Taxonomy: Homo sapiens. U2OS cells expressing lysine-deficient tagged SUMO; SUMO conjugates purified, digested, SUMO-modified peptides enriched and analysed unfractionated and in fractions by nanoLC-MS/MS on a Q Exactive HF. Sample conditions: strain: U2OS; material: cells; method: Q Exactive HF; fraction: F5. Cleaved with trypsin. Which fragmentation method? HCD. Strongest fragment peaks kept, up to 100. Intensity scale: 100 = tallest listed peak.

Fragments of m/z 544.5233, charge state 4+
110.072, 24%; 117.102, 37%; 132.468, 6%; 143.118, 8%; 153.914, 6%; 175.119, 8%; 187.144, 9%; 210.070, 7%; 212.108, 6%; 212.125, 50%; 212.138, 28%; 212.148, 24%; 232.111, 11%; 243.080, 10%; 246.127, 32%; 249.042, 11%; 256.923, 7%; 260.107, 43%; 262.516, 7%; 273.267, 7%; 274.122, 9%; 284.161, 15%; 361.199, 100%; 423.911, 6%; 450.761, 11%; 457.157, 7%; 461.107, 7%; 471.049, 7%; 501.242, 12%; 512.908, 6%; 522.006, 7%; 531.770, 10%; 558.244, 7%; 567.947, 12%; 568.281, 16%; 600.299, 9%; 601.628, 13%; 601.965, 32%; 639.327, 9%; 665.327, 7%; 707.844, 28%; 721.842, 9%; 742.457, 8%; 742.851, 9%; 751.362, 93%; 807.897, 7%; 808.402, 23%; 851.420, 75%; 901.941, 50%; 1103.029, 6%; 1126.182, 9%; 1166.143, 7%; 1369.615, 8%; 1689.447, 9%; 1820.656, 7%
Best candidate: VC(+57.02)LTSISSQHSTLREDWR
How sure: 99%
Molecular formula: C91H147N29O31S | Precursor error: +4.7 ppm | Share of listed intensity explained: 58% | Species: Homo sapiens | Observed mass: 2174.064 Da | Residues the ladder does not order: V1-C2, S7-Q9, S11-L13, R14-D16
Labelled peaks:
110.072: imm. H
175.119: y1
232.111: a2
246.127: C(+57.02)L-CO internal
260.107: b2
274.122: C(+57.02)L internal
361.199: y2
501.242: y12 3+
531.770: y8 2+
567.947: y14 3+
568.281: y14 3+ M+1
600.299: y9 2+
601.628: y15 3+
639.327: y16 3+
707.844: b13 2+
742.851: y12-NH3 2+
751.362: y12 2+
807.897: y13 2+
851.420: y14 2+
901.941: y15 2+